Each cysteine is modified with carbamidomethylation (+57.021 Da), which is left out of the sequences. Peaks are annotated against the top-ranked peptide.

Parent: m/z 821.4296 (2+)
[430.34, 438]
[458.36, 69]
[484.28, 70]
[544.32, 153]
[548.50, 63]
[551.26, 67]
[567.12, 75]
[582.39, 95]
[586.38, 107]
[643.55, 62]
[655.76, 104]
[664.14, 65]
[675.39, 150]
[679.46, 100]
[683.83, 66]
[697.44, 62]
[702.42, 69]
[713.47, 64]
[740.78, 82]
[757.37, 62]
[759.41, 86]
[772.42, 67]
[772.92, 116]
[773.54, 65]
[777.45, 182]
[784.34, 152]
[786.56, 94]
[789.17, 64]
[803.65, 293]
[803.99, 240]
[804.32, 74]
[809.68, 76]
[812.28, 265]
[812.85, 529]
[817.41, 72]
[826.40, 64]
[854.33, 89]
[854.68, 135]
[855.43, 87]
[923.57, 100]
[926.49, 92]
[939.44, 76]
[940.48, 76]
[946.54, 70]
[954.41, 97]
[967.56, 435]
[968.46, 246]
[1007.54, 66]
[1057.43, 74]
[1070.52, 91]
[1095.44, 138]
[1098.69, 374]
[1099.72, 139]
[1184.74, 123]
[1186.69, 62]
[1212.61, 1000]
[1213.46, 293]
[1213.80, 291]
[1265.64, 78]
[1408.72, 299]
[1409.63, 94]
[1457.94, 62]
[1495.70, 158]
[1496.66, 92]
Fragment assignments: 430.34: y4, 544.32: y5 +N, 675.39: y6 +M, 946.54: y9 +SAI, 1457.94: y14, 854.33: b8, 967.56: b9 +I, 484.28: b9++, 1098.69: b10 +M, 1212.61: b11 +N, 1408.72: b13 +PV, 1495.70: b14 +S, 679.46: b6-NH3, 826.40: a8, 812.85: precursor-H2O++, 968.46: b9 M+1, 1099.72: b10 M+1, 1213.46: b11 M+1, 1409.63: b13 M+1, 1496.66: b14 M+1
Proposed sequence: (+27.99)-RPITAESAIMNPVSK
How sure: likely, 75%
Close rivals: n/a
Measured neutral mass: 1640.845 Da

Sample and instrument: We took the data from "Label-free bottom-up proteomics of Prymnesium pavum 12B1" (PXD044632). Derived from Prymnesium parvum. Conditions of this sample: strain: 12B1; material: lyophilized cell pellet; extract: tryptic peptides (urea/SDS lysate). The digesting enzyme was trypsin. The peptide ions were fragmented by CID; the mass spectrometer was Orbitrap Fusion. Fragment m/z values are accurate only to about 0.5.